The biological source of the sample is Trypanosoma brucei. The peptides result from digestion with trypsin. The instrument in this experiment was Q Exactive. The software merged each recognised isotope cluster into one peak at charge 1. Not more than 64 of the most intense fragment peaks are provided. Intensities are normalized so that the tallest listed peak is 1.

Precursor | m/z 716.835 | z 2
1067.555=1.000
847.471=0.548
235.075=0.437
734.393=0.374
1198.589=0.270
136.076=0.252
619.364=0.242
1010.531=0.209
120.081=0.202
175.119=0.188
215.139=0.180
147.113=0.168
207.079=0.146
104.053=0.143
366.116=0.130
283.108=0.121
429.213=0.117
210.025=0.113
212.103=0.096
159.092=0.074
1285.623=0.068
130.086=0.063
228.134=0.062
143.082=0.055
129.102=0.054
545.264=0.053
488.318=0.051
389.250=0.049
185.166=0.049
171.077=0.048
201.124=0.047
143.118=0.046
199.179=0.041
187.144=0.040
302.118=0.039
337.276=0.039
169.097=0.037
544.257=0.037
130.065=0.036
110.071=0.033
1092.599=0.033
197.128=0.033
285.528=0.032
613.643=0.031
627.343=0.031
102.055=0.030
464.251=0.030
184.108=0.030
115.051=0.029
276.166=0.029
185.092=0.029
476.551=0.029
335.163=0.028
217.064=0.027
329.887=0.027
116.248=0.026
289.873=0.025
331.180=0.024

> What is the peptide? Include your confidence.
M(+15.99)SMGYLDMVLTR
Posterior probability: 0.99

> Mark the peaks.
y1 at 175.119 | y2 at 276.166 | y3 at 389.250 | y4 at 488.318 | y5 at 619.364 | y6 at 734.393 | y7 at 847.471 | y8 at 1010.531 | y9 at 1067.555 | y10 at 1198.589 | y11 at 1285.623 | b2 at 235.075 | b3 at 366.116 | b2-CH4SO at 171.077 | b2-H2O at 217.064 | b3-CH4SO at 302.118 | a2 at 207.079 | internal LT-CO at 187.144 | internal LT-H2O at 197.128 | internal LT at 215.139 | immonium M at 104.053 | immonium Y at 136.076

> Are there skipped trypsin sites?
No, none.

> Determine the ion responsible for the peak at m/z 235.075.
That's b2 at m/z 235.075, in other words the first 2 residues (MS), charge 1+.

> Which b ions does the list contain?
b2 and b3.

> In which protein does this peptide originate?
Nodulin-like domain-containing protein (Tb03.26J7.120, Q580N5), residues 391 to 402 (shared; other genes: 3).